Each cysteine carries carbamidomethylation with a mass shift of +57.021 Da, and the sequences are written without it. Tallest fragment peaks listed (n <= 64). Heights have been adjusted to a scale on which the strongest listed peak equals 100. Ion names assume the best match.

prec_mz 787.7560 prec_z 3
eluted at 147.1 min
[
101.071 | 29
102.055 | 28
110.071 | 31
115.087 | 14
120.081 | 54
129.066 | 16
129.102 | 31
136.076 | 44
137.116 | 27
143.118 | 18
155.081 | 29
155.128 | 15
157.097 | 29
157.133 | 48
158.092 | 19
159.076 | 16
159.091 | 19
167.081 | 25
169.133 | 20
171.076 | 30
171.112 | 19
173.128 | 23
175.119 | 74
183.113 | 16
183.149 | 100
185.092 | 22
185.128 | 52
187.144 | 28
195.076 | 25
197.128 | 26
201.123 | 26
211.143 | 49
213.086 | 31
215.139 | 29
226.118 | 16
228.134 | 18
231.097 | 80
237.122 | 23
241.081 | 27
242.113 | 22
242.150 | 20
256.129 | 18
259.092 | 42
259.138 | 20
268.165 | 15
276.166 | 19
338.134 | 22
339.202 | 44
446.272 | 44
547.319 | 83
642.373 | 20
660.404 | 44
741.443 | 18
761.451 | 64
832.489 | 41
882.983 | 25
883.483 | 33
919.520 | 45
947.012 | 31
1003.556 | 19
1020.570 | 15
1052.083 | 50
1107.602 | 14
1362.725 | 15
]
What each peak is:
| m/z | ion |
|---|---|
| 175.119 | y1 +R |
| 276.166 | y2 +T |
| 446.272 | y4 +GL |
| 547.319 | y5 +T |
| 660.404 | y6 +L |
| 761.451 | y7 +T |
| 832.489 | y8 +A |
| 919.520 | y9 +S |
| 1020.570 | y10 +T |
| 1107.602 | y11 +S |
| 1362.725 | y14 +PGT |
| 882.983 | y17++ +FRV |
| 947.012 | y18++ +Q |
| 1003.556 | y19++ +L |
| 1052.083 | y20++ +P |
| 259.092 | b2 +EE |
| 158.092 | y1-NH3 |
| 259.138 | y2-NH3 |
| 241.081 | b2-H2O |
| 338.134 | b3-H2O |
| 102.055 | a1 |
| 231.097 | a2 |
| 143.118 | internal GL-CO |
| 155.081 | internal PG |
| 159.076 | internal GT |
| 169.133 | internal VP-CO |
| 171.112 | internal GL |
| 183.149 | internal PL-CO |
| 187.144 | internal TL-CO |
| 197.128 | internal VP |
| 211.143 | internal PL |
| 215.139 | internal TL |
| 242.150 | internal LQ |
| 256.129 | internal PGT |
| 339.202 | internal PLQ |
| 642.373 | internal PLQFR |
| 741.443 | internal PLQFRV |
| 101.071 | immonium Q |
| 120.081 | immonium F |
| 883.483 | y17++ isotope |
Leading candidate: EEPLQFRVPGTSTSATLTGLTR
ID confidence: secure, 99%
Modifications: none | Chemical formula: C102H169N29O35 | Calculated mass: 2360.2336 Da | Precursor error: +5.3 ppm | Backbone bonds with an ion: 15 of 21 | Protein match: Fibronectin (FN1, P02751) | Location: 2234-2255 | Organism: Homo sapiens

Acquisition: Taxonomy: Homo sapiens. Conditions of this sample: material: breast tumour tissue (FFPE) spiked with super-SILAC mix. The spectra were recorded with HCD fragmentation.